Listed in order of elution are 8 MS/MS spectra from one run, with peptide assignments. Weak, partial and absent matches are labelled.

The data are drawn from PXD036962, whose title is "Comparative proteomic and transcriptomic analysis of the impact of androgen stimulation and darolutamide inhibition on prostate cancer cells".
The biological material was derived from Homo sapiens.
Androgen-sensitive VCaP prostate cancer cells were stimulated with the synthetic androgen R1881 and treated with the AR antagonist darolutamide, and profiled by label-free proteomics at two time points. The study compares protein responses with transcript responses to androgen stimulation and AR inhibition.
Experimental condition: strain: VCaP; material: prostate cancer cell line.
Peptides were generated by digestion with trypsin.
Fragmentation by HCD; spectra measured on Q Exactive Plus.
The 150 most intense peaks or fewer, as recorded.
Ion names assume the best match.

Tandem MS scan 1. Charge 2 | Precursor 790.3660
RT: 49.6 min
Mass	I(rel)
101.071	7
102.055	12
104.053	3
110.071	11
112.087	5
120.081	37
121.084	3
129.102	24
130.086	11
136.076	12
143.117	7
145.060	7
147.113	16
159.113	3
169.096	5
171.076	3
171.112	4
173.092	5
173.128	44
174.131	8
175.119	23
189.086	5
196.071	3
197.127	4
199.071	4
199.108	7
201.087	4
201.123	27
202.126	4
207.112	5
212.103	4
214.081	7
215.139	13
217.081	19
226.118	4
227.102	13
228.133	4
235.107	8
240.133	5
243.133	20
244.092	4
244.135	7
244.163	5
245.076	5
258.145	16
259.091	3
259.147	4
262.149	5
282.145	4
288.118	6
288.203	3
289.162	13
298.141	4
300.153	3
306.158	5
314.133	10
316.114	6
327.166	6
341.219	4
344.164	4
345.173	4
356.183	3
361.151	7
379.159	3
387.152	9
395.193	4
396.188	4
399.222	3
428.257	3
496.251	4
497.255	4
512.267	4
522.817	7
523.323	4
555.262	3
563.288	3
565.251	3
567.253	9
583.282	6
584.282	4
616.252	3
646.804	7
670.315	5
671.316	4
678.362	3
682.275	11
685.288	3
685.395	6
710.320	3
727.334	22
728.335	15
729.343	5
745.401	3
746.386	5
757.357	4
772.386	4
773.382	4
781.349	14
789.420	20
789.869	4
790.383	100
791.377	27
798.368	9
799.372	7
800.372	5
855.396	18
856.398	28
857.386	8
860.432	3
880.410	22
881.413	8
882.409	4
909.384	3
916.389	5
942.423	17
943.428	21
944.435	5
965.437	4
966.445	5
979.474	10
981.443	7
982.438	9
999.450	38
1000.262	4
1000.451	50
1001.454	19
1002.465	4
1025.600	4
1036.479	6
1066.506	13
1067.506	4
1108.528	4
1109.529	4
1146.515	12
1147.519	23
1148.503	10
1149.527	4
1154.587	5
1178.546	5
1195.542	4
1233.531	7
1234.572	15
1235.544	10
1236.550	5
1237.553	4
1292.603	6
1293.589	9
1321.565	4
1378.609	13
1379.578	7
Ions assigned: 175.119 -> y1 +R, 289.162 -> y2 +N, 567.253 -> y4 +YN(deam), 682.275 -> y5 +D, 781.349 -> y6 +V, 880.410 -> y7 +V, 979.474 -> y8 +V, 1066.506 -> y9 +S, 1195.542 -> y10 +E, 1292.603 -> y11 +P, 646.804 -> y11++, 217.081 -> b2 +SE, 288.118 -> b3 +A, 1178.546 -> y10-NH3, 199.071 -> b2-H2O, 189.086 -> a2, 102.055 -> imm E, 112.087 -> imm R-NH3, 136.076 -> imm Y, 881.413 -> y7 iso1, 882.409 -> y7 iso2, 1067.506 -> y9 iso1
Rank 1: SEAPESVVVDYN(deam)NR - 0.60; else SEAPESVVVDYNN(deam)R - 0.35
Species: Homo sapiens

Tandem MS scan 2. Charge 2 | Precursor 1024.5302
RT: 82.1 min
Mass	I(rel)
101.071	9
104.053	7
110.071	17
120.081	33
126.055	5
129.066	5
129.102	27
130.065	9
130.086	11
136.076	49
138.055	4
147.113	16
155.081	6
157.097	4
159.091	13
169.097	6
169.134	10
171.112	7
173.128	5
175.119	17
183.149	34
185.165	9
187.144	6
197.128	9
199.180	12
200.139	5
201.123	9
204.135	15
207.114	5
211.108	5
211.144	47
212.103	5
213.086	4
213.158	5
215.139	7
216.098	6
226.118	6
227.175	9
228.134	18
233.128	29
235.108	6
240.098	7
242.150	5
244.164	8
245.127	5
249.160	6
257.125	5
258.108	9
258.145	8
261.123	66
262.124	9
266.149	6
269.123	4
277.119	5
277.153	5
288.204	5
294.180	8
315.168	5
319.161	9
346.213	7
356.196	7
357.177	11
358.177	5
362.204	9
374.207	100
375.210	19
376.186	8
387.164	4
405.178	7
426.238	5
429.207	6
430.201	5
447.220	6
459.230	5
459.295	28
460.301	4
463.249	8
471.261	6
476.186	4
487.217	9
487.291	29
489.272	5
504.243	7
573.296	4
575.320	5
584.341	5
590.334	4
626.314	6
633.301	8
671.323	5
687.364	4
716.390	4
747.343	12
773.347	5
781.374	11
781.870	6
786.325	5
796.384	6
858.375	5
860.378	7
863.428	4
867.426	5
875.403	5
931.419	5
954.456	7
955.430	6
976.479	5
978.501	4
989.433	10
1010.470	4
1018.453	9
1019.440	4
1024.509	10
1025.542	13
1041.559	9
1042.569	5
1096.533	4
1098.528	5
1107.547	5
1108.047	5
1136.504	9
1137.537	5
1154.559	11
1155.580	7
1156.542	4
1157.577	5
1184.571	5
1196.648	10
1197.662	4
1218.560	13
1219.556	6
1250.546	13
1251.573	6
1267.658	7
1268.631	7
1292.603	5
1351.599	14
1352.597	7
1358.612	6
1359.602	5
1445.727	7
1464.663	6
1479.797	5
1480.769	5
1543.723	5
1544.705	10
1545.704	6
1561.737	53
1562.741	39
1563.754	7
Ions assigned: 147.113 -> y1 +K, 362.204 -> y3 +SQ, 463.249 -> y4 +T, 626.314 -> y5 +Y, 773.347 -> y6 +M(ox), 860.378 -> y7 +S, 931.419 -> y8 +A, 1018.453 -> y9 +S, 1218.560 -> y11 +SL, 228.134 -> b2 +VQ, 357.177 -> b3 +E, 504.243 -> b4 +F, 716.390 -> b6 +VL, 129.102 -> y1-H2O, 130.086 -> y1-NH3, 258.145 -> y2-NH3, 796.384 -> y7-CH4SO, 954.456 -> y9-CH4SO, 1267.658 -> y12-CH4SO, 1479.797 -> y14-CH4SO, 211.108 -> b2-NH3, 487.217 -> b4-NH3, 200.139 -> a2, 101.071 -> imm Q, 104.053 -> imm M, 120.081 -> imm F, 136.076 -> imm Y, 358.177 -> b3 iso1, 1219.556 -> y11 iso1
Rank 1: VQEFVLLSLSASM(ox)YTSQK as its M+1 isotope - 0.99
Matched intensity: 21%; Cleavages seen: 13 of 17; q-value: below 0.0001; Species: Homo sapiens

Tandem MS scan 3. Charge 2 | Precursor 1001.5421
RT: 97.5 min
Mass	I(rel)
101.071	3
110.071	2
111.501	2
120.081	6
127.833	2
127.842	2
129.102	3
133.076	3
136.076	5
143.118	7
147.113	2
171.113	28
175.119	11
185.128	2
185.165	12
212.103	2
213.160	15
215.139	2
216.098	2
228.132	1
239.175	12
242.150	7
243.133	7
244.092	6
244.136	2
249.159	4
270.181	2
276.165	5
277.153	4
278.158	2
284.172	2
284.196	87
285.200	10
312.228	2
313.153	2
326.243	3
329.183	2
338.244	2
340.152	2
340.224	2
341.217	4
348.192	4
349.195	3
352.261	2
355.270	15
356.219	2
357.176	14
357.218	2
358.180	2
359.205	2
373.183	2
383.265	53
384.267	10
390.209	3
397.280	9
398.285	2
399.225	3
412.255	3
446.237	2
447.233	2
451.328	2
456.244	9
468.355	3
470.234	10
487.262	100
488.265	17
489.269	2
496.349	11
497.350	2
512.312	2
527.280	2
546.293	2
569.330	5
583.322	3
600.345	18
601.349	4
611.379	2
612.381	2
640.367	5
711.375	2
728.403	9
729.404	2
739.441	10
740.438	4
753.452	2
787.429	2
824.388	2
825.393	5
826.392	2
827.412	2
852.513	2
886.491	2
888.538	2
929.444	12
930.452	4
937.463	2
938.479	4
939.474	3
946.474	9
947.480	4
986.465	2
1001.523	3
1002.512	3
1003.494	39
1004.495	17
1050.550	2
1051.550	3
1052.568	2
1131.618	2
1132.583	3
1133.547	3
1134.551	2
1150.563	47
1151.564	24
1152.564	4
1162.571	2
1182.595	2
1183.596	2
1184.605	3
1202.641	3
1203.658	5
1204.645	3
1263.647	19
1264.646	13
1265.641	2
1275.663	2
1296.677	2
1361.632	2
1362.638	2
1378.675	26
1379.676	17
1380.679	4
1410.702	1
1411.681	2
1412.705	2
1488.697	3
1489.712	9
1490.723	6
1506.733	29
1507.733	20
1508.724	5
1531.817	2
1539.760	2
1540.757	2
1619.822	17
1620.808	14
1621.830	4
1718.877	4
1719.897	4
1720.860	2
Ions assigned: 175.119 -> y1 +R, 276.165 -> y2 +T, 390.209 -> y3 +N, 487.262 -> y4 +P, 600.345 -> y5 +L, 728.403 -> y6 +Q, 946.474 -> y7 +W(diox), 1003.494 -> y8 +G, 1150.563 -> y9 +F, 1263.647 -> y10 +I, 1378.675 -> y11 +D, 1506.733 -> y12 +Q, 1619.822 -> y13 +I, 1718.877 -> y14 +V, 171.113 -> b2 +AV, 284.196 -> b3 +I, 383.265 -> b4 +V, 496.349 -> b5 +I, 739.441 -> b7 +QD, 852.513 -> b8 +I, 373.183 -> y3-NH3, 470.234 -> y4-NH3, 583.322 -> y5-NH3, 711.375 -> y6-NH3, 929.444 -> y7-NH3, 986.465 -> y8-NH3, 1133.547 -> y9-NH3, 1489.712 -> y12-NH3, 143.118 -> a2, 355.270 -> a4, 468.355 -> a5, 185.165 -> internal VI-CO, 212.103 -> internal PN, 213.160 -> internal VI, 216.098 -> internal NT, 242.150 -> internal IQ, 244.092 -> internal QD, 312.228 -> internal VIV, 313.153 -> internal PNT, 326.243 -> internal IVI, 341.217 -> internal VIQ, 357.176 -> internal IQD, 456.244 -> internal VIQD, 101.071 -> imm Q, 120.081 -> imm F, 285.200 -> b3 iso1, 358.180 -> internal IQD iso1, 384.267 -> b4 iso1, 488.265 -> y4 iso1, 489.269 -> y4 iso2, 497.350 -> b5 iso1, 601.349 -> y5 iso1, 729.404 -> y6 iso1, 740.438 -> b7 iso1, 930.452 -> y7-NH3 iso1, 947.480 -> y7 iso1, 1004.495 -> y8 iso1, 1134.551 -> y9-NH3 iso1, 1151.564 -> y9 iso1, 1152.564 -> y9 iso2, 1264.646 -> y10 iso1, 1265.641 -> y10 iso2, 1379.676 -> y11 iso1, 1380.679 -> y11 iso2, 1490.723 -> y12-NH3 iso1, 1507.733 -> y12 iso1, 1508.724 -> y12 iso2
Rank 1: AVIVIQDIFGW(diox)QLPNTR - 0.90
Matched intensity: 79%; Cleavages seen: 15 of 16; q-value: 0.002; Species: Homo sapiens

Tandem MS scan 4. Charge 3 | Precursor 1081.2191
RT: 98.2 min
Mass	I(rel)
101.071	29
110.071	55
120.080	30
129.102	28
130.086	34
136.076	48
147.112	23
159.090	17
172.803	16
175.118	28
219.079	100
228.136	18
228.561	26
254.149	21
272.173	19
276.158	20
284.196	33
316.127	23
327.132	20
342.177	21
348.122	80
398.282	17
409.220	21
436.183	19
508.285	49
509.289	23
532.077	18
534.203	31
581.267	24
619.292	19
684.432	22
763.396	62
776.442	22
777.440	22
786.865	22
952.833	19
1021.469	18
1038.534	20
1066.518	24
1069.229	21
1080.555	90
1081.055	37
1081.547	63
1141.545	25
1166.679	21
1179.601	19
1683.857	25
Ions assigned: 147.112 -> y1 +K, 276.158 -> y2 +E, 763.396 -> y6, 1683.857 -> y14, 219.079 -> b2 +M(ox)A, 348.122 -> b3 +E, 534.203 -> b4 +W, 129.102 -> y1-H2O, 130.086 -> y1-NH3, 228.136 -> internal NI, 316.127 -> internal EW, 342.177 -> internal NNI, 101.071 -> imm Q, 110.071 -> imm H, 136.076 -> imm Y, 159.090 -> imm W
Rank 1: M(ox)AEWIQQNNILSIVLQDSLHQPQYVEK as its M+1 isotope - 0.80

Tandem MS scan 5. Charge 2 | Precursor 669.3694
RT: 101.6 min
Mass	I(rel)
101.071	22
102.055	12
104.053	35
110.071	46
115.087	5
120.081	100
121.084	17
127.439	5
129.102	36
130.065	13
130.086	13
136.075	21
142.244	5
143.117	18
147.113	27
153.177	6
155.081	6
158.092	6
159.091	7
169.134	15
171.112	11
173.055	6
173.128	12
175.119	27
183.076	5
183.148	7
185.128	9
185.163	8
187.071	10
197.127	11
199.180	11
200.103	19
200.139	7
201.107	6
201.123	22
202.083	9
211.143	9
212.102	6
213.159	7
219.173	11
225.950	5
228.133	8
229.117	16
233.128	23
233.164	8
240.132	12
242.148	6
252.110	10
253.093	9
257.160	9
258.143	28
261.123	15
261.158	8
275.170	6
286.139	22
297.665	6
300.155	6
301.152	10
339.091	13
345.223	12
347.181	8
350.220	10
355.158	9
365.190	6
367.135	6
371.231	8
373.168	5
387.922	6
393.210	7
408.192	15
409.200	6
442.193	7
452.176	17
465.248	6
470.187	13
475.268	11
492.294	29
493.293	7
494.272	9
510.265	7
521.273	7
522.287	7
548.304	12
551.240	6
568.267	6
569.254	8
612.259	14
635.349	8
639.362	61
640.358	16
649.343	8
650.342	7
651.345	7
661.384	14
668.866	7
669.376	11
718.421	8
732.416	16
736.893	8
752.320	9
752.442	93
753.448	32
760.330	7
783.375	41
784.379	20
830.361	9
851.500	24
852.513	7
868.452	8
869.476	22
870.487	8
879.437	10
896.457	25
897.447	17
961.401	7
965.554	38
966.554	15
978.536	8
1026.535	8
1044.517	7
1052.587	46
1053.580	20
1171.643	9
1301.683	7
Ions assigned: 175.119 -> y1 +R, 345.223 -> y3 +GL, 492.294 -> y4 +F, 639.362 -> y5 +F, 752.442 -> y6 +L, 965.554 -> y8 +NV, 1052.587 -> y9 +S, 173.055 -> b2 +N(deam)G, 286.139 -> b3 +L, 373.168 -> b4 +S, 158.092 -> y1-NH3, 475.268 -> y4-NH3, 355.158 -> b4-H2O, 470.187 -> b5-NH3, 568.267 -> b6-H2O, 569.254 -> b6-NH3, 258.143 -> a3, 301.152 -> internal SNV, 465.248 -> internal LFFG, 120.081 -> imm F, 121.084 -> imm F iso1, 493.293 -> y4 iso1, 753.448 -> y6 iso1, 966.554 -> y8 iso1
Rank 1: N(deam)GLSNVLFFGLR - 0.98
Matched intensity: 34%; Cleavages seen: 8 of 11; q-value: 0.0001

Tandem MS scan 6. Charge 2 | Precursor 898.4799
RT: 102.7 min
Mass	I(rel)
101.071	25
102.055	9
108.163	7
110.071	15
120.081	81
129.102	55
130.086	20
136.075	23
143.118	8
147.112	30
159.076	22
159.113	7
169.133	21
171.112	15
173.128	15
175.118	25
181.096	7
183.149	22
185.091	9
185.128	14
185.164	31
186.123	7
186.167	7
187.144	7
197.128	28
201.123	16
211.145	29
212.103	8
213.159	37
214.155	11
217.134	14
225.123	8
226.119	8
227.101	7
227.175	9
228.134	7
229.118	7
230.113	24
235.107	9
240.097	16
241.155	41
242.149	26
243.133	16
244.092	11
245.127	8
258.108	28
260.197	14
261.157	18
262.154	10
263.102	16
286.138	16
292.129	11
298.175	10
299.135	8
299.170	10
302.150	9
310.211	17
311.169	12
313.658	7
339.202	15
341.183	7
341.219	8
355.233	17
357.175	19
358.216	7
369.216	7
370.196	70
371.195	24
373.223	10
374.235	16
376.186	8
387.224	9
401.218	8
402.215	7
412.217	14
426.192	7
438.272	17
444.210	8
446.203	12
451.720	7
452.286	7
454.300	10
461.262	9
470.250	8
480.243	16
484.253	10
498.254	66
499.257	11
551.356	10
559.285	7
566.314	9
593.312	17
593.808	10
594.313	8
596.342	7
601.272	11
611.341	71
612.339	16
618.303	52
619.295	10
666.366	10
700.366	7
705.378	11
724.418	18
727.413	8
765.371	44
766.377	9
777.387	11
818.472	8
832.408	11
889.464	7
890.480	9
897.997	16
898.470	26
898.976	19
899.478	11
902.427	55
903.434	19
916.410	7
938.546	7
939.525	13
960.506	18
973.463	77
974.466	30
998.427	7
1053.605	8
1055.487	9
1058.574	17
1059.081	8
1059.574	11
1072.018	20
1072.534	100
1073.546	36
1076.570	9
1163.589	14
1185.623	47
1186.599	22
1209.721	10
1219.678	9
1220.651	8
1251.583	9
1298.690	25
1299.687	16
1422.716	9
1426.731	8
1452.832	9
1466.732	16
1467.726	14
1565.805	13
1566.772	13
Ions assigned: 175.118 -> y1 +R, 262.154 -> y2 +S, 618.303 -> y5 +PMQ, 765.371 -> y6 +F, 902.427 -> y7 +H, 451.720 -> y7++, 973.463 -> y8 +A, 1072.534 -> y9 +V, 1185.623 -> y10 +I, 593.312 -> y10++, 1298.690 -> y11 +L, 241.155 -> b2 +(fo)-VL, 370.196 -> b3 +E, 498.254 -> b4 +Q, 611.341 -> b5 +L, 724.418 -> b6 +I, 245.127 -> y2-NH3, 601.272 -> y5-NH3, 705.378 -> y12-NH3++, 480.243 -> b4-H2O, 213.159 -> a2, 889.464 -> precursor-H2O++, 143.118 -> internal VA-CO, 171.112 -> internal VA, 214.155 -> internal QL-CO, 225.123 -> internal LE-H2O, 227.175 -> internal LI, 230.113 -> internal EQ-CO, 240.097 -> internal EQ-H2O, 242.149 -> internal QL, 243.133 -> internal LE, 258.108 -> internal EQ, 355.233 -> internal QLI, 371.195 -> internal LEQ, 454.300 -> internal QLIV, 101.071 -> imm Q, 102.055 -> imm E, 110.071 -> imm H, 120.081 -> imm F, 499.257 -> b4 iso1, 593.808 -> y10++ iso1, 594.313 -> y10++ iso2, 612.339 -> b5 iso1, 766.377 -> y6 iso1, 903.434 -> y7 iso1, 974.466 -> y8 iso1, 1073.546 -> y9 iso1, 1299.687 -> y11 iso1
Rank 1: (fo)-VLEQLIVAHFPMQSR - 0.85
Matched intensity: 51%; Cleavages seen: 11 of 14; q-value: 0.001; Species: Homo sapiens

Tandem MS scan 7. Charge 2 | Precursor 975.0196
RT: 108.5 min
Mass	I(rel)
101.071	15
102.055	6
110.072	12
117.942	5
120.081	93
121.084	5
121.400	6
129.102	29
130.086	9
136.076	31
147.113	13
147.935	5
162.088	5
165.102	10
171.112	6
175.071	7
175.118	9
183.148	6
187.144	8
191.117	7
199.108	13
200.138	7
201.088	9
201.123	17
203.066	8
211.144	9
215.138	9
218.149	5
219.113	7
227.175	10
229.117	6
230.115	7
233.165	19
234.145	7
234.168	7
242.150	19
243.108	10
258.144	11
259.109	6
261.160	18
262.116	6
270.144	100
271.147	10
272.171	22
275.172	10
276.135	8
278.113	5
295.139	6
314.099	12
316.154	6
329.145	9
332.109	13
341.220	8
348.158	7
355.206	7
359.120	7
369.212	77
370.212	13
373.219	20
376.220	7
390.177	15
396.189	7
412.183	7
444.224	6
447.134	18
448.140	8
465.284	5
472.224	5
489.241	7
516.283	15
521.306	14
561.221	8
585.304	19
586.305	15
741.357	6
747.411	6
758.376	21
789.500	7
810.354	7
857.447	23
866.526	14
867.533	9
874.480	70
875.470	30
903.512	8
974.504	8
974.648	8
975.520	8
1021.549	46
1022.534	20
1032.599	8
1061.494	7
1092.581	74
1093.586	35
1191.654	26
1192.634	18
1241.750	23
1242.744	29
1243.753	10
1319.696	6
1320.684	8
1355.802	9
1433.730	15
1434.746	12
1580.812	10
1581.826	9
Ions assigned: 175.118 -> y1 +R, 272.171 -> y2 +P, 373.219 -> y3 +T, 874.480 -> y7, 1021.549 -> y8 +F, 1092.581 -> y9 +A, 1191.654 -> y10 +V, 1319.696 -> y11 +Q, 1433.730 -> y12 +N, 1580.812 -> y13 +F, 199.108 -> b2 +(fo)-LG, 270.144 -> b3 +A, 369.212 -> b4 +V, 516.283 -> b5 +F, 758.376 -> b7 +NQ, 857.447 -> b8 +V, 355.206 -> y3-H2O, 741.357 -> b7-NH3, 171.112 -> a2, 242.150 -> a3, 341.220 -> a4, 183.148 -> internal PL-CO, 191.117 -> internal AF-CO, 211.144 -> internal PL, 219.113 -> internal AF, 243.108 -> internal NQ, 262.116 -> internal FN, 390.177 -> internal FNQ, 489.241 -> internal VFNQ, 101.071 -> imm Q, 120.081 -> imm F, 136.076 -> imm Y, 121.084 -> imm F iso1, 271.147 -> b3 iso1, 370.212 -> b4 iso1, 1093.586 -> y9 iso1, 1581.826 -> y13 iso1
Rank 1: (fo)-LGAVFNQVAFPLQYTPR - 0.85
Matched intensity: 55%; Cleavages seen: 12 of 16; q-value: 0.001; Species: Homo sapiens

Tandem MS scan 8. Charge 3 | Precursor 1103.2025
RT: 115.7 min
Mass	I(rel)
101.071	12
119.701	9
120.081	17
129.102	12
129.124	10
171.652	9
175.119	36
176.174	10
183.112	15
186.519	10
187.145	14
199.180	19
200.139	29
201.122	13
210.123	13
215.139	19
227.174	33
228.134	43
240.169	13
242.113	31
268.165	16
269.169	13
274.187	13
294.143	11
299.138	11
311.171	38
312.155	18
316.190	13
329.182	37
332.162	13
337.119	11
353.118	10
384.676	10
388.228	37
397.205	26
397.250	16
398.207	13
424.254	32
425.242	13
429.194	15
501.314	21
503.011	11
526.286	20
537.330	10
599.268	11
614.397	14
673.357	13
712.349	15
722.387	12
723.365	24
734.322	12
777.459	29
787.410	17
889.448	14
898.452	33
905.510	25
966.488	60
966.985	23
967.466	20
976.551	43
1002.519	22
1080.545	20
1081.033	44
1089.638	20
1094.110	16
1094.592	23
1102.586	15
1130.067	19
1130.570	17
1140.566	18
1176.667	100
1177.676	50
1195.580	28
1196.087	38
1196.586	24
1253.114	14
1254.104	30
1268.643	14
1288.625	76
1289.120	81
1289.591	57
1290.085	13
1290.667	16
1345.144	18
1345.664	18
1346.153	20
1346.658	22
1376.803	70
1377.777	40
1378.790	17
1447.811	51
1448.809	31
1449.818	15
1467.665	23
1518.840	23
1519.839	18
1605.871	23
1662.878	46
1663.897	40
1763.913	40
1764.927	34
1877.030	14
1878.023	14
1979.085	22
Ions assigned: 175.119 -> y1 +R, 274.187 -> y2 +V, 388.228 -> y3 +N, 1002.519 -> y8, 787.410 -> y14++, 966.488 -> y17++ +NMI, 1080.545 -> y19++ +LD, 1130.067 -> y20++ +V, 1195.580 -> y21++ +M, 1253.114 -> y22++ +D, 1288.625 -> y23++ +A, 1345.144 -> y24++ +I, 242.113 -> b3-H2O, 599.268 -> b6-H2O, 712.349 -> b7-H2O, 329.182 -> internal IASG, 429.194 -> internal DEIA, 101.071 -> imm Q, 966.985 -> y17++ iso1, 1130.570 -> y20++ iso1, 1196.087 -> y21++ iso1, 1196.586 -> y21++ iso2, 1289.120 -> y23++ iso1
Rank 1: ASTLDEIADMVLDNMIASGQLDESIRENVR as its M+2 isotope - 0.90
Matched intensity: 26%; Cleavages seen: 12 of 29; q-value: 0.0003; Species: Homo sapiens